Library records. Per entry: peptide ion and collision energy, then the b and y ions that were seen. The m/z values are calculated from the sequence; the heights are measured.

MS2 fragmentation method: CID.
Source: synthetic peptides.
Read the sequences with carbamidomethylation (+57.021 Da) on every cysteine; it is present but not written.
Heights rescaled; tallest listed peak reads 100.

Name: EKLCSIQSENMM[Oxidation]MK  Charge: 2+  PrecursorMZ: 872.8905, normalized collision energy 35
258.145 [3.3] "b2"
278.153 [3.4] "y2"
371.229 [17.8] "b3"
425.189 [4.2] "y3"
430.221 [4.9] "b7^2+"
443.677 [8.5] "y7^2+"
531.260 [11.4] "b4"
538.258 [6.4] "b9^2+"
556.229 [16.7] "y4"
564.248 [1.7] "y9^2+"
595.280 [20.4] "b10^2+"
607.764 [5.1] "y10^2+"
618.292 [3.4] "b5"
670.272 [26.9] "y5"
687.780 [11.9] "y11^2+"
731.376 [30.2] "b6"
734.317 [6.6] "b12^2+"
744.322 [53.2] "y12^2+"
799.315 [38.5] "y6"
808.369 [100.0] "y13^2+"
859.434 [10.7] "b7"
886.347 [30.6] "y7"
946.466 [3.5] "b8"
1014.405 [30.0] "y8"
1075.509 [5.3] "b9"
1127.489 [15.6] "y9"
1189.552 [4.6] "b10"
1214.521 [27.9] "y10"
1320.592 [0.7] "b11"
1374.552 [20.9] "y11"
1467.628 [8.2] "b12"
1487.636 [18.2] "y12"
1598.668 [3.1] "b13"
1615.731 [1.7] "y13"

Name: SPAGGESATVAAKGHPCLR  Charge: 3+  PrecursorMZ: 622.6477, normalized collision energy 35
175.119 [0.1] "y1"
185.092 [2.6] "b2"
256.129 [7.1] "b3"
273.147 [0.2] "y4^2+"
288.203 [0.5] "y2"
313.151 [3.5] "b4"
341.676 [0.6] "y5^2+"
370.172 [3.4] "b5"
370.187 [3.4] "y6^2+"
434.235 [2.4] "y7^2+"
448.234 [1.0] "y3"
469.753 [1.7] "y8^2+"
499.215 [3.4] "b6"
505.272 [2.2] "y9^2+"
545.286 [13.4] "y4"
554.806 [1.7] "y10^2+"
564.288 [1.1] "b13^2+"
586.247 [1.6] "b7"
605.330 [35.7] "y11^2+"
640.848 [5.9] "y12^2+"
657.284 [1.1] "b8"
661.328 [4.5] "b15^2+"
682.345 [4.5] "y5"
684.364 [22.4] "y13^2+"
739.367 [13.3] "y6"
748.886 [12.2] "y14^2+"
758.332 [0.9] "b9"
777.396 [34.6] "y15^2+"
789.870 [0.7] "b17^2+"
805.907 [100.0] "y16^2+"
841.426 [87.8] "y17^2+"
846.412 [3.0] "b18^2+"
857.400 [1.3] "b10"
867.462 [2.9] "y7"
889.952 [1.1] "y18^2+"
928.437 [1.0] "b11"
938.499 [2.0] "y8"
999.474 [1.3] "b12"
1009.536 [1.4] "y9"
1108.604 [0.2] "y10"
1127.569 [0.9] "b13"
1184.591 [0.2] "b14"
1209.652 [0.3] "y11"

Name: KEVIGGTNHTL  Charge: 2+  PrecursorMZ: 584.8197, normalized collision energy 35
233.150 [5.4] "y2"
258.145 [9.3] "b2"
264.163 [0.1] "b5^2+"
293.153 [0.2] "y5^2+"
343.198 [0.1] "b7^2+"
350.175 [0.1] "y7^2+"
357.213 [12.0] "b3"
370.208 [2.6] "y3"
400.219 [0.1] "b8^2+"
406.717 [0.9] "y8^2+"
456.251 [0.6] "y9^2+"
468.749 [23.5] "b9^2+"
470.297 [21.9] "b4"
484.251 [3.1] "y4"
519.272 [100.0] "b10^2+"
527.319 [5.9] "b5"
584.340 [0.1] "b6"
585.299 [0.1] "y5"
642.321 [7.0] "y6"
685.388 [2.3] "b7"
699.342 [36.6] "y7"
799.431 [7.3] "b8"
812.426 [21.8] "y8"
911.495 [17.7] "y9"
936.490 [12.5] "b9"
1037.537 [0.5] "b10"
1040.537 [18.5] "y10"

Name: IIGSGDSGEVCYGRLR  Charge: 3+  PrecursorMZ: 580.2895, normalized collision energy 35
175.119 [0.1] "y1"
227.175 [7.5] "b2"
251.166 [0.1] "y4^2+"
284.197 [0.5] "b3"
288.203 [0.1] "y2"
332.698 [0.1] "y5^2+"
371.229 [0.6] "b4"
428.250 [0.1] "b5"
444.304 [0.1] "y3"
462.248 [0.3] "y7^2+"
501.326 [0.1] "y4"
526.769 [0.1] "y8^2+"
555.280 [0.5] "y9^2+"
598.796 [2.0] "y10^2+"
630.309 [0.1] "b7"
656.309 [1.0] "y11^2+"
684.820 [5.6] "y12^2+"
726.333 [0.1] "b14^2+"
728.336 [4.5] "y13^2+"
756.847 [100.0] "y14^2+"
782.875 [0.1] "b15^2+"
813.389 [8.0] "y15^2+"
816.373 [0.1] "b9"
824.420 [0.1] "y6"
915.442 [0.1] "b10"
923.488 [0.1] "y7"

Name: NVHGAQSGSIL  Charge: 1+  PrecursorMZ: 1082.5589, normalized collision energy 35
351.178 [3.0] "b3"
408.199 [2.1] "b4"
476.271 [0.4] "y5"
479.236 [12.5] "b5"
604.330 [3.9] "y6"
607.295 [21.5] "b6"
675.367 [3.0] "y7"
694.327 [14.4] "b7"
732.389 [8.5] "y8"
751.348 [13.9] "b8"
838.380 [34.0] "b9"
869.448 [74.2] "y9"
951.464 [100.0] "b10"
968.516 [9.7] "y10"

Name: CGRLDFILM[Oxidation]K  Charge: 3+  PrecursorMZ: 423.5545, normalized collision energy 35
147.113 [12.7] "y1"
187.584 [2.6] "b3^2+"
204.120 [2.3] "y3^2+"
218.059 [5.5] "b2"
244.126 [7.8] "b4^2+"
260.662 [10.7] "y4^2+"
294.148 [15.1] "y2"
301.639 [28.8] "b5^2+"
334.196 [18.3] "y5^2+"
374.160 [7.8] "b3"
375.174 [33.4] "b6^2+"
407.232 [100.0] "y3"
431.716 [4.8] "b7^2+"
448.252 [3.0] "y7^2+"
487.245 [12.9] "b4"
488.258 [13.0] "b8^2+"
520.316 [35.8] "y4"
526.302 [14.7] "y8^2+"
554.813 [14.1] "y9^2+"
561.775 [9.0] "b9^2+"
602.271 [19.8] "b5"
667.385 [16.8] "y5"
749.340 [28.7] "b6"
782.412 [2.0] "y6"
862.424 [5.3] "b7"
975.508 [1.1] "b8"

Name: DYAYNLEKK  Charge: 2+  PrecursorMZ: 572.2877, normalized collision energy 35
259.171 [1.2] "y4^2+"
275.208 [24.1] "y2"
279.098 [27.8] "b2"
316.192 [1.8] "y5^2+"
350.135 [19.1] "b3"
397.724 [2.4] "y6^2+"
404.250 [6.5] "y3"
433.243 [30.3] "y7^2+"
499.235 [5.5] "b8^2+"
513.198 [7.0] "b4"
514.774 [100.0] "y8^2+"
517.334 [10.3] "y4"
627.241 [3.6] "b5"
631.377 [24.0] "y5"
740.325 [8.7] "b6"
794.441 [56.7] "y6"
865.478 [62.4] "y7"
869.368 [16.0] "b7"
997.463 [14.6] "b8"
1028.541 [0.3] "y8"

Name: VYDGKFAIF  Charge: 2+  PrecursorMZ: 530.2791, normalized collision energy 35
166.086 [14.2] "y1"
263.139 [28.2] "b2"
279.170 [8.7] "y2"
282.145 [0.1] "b5^2+"
313.189 [1.0] "y5^2+"
350.207 [0.5] "y3"
378.166 [11.8] "b3"
391.198 [1.4] "b7^2+"
399.213 [0.6] "y7^2+"
435.187 [3.6] "b4"
447.740 [11.2] "b8^2+"
480.745 [5.8] "y8^2+"
497.276 [2.6] "y4"
563.282 [2.5] "b5"
625.371 [1.5] "y5"
682.392 [16.1] "y6"
710.351 [1.5] "b6"
781.388 [16.0] "b7"
797.419 [100.0] "y7"
894.472 [43.7] "b8"
960.483 [5.5] "y8"

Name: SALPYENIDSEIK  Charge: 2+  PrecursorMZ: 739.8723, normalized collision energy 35
260.197 [1.8] "y2"
272.160 [4.9] "b3"
369.213 [0.8] "b4"
389.239 [0.6] "y3"
474.238 [0.1] "y8^2+"
476.271 [3.7] "y4"
532.277 [0.9] "b5"
555.769 [0.4] "y9^2+"
591.298 [3.8] "y5"
604.296 [100.0] "y10^2+"
660.838 [49.1] "y11^2+"
661.319 [49.1] "b6"
696.356 [1.0] "y12^2+"
704.383 [2.2] "y6"
775.362 [1.1] "b7"
818.425 [6.2] "y7"
888.446 [1.5] "b8"
947.468 [5.0] "y8"
1003.473 [1.5] "b9"
1090.505 [0.4] "b10"
1110.531 [3.1] "y9"
1207.584 [43.2] "y10"
1219.548 [1.4] "b11"
1320.668 [0.5] "y11"
1332.632 [1.7] "b12"
1391.705 [0.1] "y12"

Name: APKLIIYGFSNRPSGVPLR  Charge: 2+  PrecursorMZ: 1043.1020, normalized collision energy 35
297.192 [3.5] "b3"
385.256 [5.7] "y3"
410.276 [11.5] "b4"
484.324 [5.9] "y4"
523.360 [14.0] "b5"
541.807 [14.2] "y10^2+"
615.341 [19.7] "y11^2+"
628.378 [7.7] "y6"
636.444 [22.3] "b6"
725.383 [48.3] "y13^2+"
725.430 [48.3] "y7"
729.417 [5.5] "b13^2+"
781.926 [12.8] "y14^2+"
799.508 [27.1] "b7"
801.444 [13.9] "b15^2+"
838.468 [9.0] "y15^2+"
850.978 [12.1] "b16^2+"
856.529 [35.6] "b8"
881.532 [6.3] "y8"
899.504 [7.2] "b17^2+"
959.057 [25.0] "y17^2+"
995.574 [24.7] "y9"
1003.598 [60.2] "b9"
1007.583 [100.0] "y18^2+"
1082.607 [10.9] "y10"
1204.672 [6.6] "b11"
1286.696 [14.0] "y12"
1360.774 [41.3] "b12"
1457.826 [0.9] "b13"
1544.858 [2.8] "b14"
1562.844 [14.5] "y14"
1675.928 [2.9] "y15"
1700.948 [14.0] "b16"
1798.001 [3.1] "b17"
1911.085 [13.5] "b18"

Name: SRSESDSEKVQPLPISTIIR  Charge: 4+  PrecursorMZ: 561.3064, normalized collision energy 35
166.090 [0.1] "b3^2+"
175.119 [0.6] "y1"
201.147 [1.3] "y3^2+"
244.140 [1.0] "b2"
274.127 [0.2] "b5^2+"
288.203 [2.5] "y2"
295.187 [0.6] "y5^2+"
331.172 [0.8] "b3"
331.641 [0.8] "b6^2+"
336.153 [0.4] "b9^3+"
369.176 [1.1] "b10^3+"
375.157 [1.9] "b7^2+"
400.255 [58.9] "y7^2+"
401.287 [30.8] "y3"
411.862 [18.6] "b11^3+"
439.678 [2.0] "b8^2+"
444.213 [79.7] "b12^3+"
455.626 [1.2] "y12^3+"
460.215 [1.0] "b4"
502.335 [4.1] "y4"
503.725 [2.3] "b9^2+"
505.324 [4.1] "y9^2+"
514.258 [14.1] "b14^3+"
527.651 [1.6] "y14^3+"
547.247 [6.5] "b5"
551.953 [9.5] "b15^3+"
569.353 [0.5] "y10^2+"
580.964 [3.5] "b16^3+"
589.367 [11.7] "y5"
595.004 [0.7] "y16^3+"
614.646 [0.6] "b17^3+"
617.289 [81.0] "b11^2+"
652.341 [3.2] "b18^3+"
662.274 [1.8] "b6"
665.815 [7.0] "b12^2+"
667.028 [3.1] "y18^3+"
682.935 [0.7] "y12^2+"
702.451 [3.5] "y6"
719.062 [1.8] "y19^3+"
722.357 [98.8] "b13^2+"
747.456 [0.5] "y13^2+"
749.306 [0.9] "b7"
770.884 [0.8] "b14^2+"
790.972 [0.4] "y14^2+"
799.504 [100.0] "y7"
827.426 [3.5] "b15^2+"
848.486 [0.2] "y15^2+"
870.942 [0.5] "b16^2+"
878.349 [3.1] "b8"
912.588 [1.1] "y8"
921.466 [0.7] "b17^2+"
956.523 [0.1] "y17^2+"
1006.444 [0.1] "b9"
1009.640 [0.3] "y9"
1034.550 [0.1] "b19^2+"
1233.571 [0.1] "b11"

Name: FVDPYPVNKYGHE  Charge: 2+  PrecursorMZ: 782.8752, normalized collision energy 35
247.144 [1.9] "b2"
285.119 [3.0] "y2"
342.141 [2.4] "y3"
362.171 [7.5] "b3"
374.175 [0.3] "y6^2+"
459.224 [2.9] "b4"
472.235 [24.8] "y8^2+"
505.204 [4.4] "y4"
530.777 [0.1] "b9^2+"
553.767 [10.4] "y9^2+"
602.293 [100.0] "y10^2+"
612.308 [0.3] "b10^2+"
622.287 [11.4] "b5"
633.299 [5.1] "y5"
659.807 [52.0] "y11^2+"
709.341 [24.8] "y12^2+"
709.349 [24.8] "b12^2+"
719.340 [2.3] "b6"
747.342 [14.0] "y6"
818.408 [3.5] "b7"
846.410 [4.4] "y7"
932.451 [2.2] "b8"
943.463 [97.2] "y8"
1060.546 [2.0] "b9"
1106.526 [4.8] "y9"
1203.579 [26.8] "y10"
1223.609 [4.0] "b10"
1280.631 [4.6] "b11"
1318.606 [7.8] "y11"
1417.675 [0.2] "y12"
1417.690 [0.2] "b12"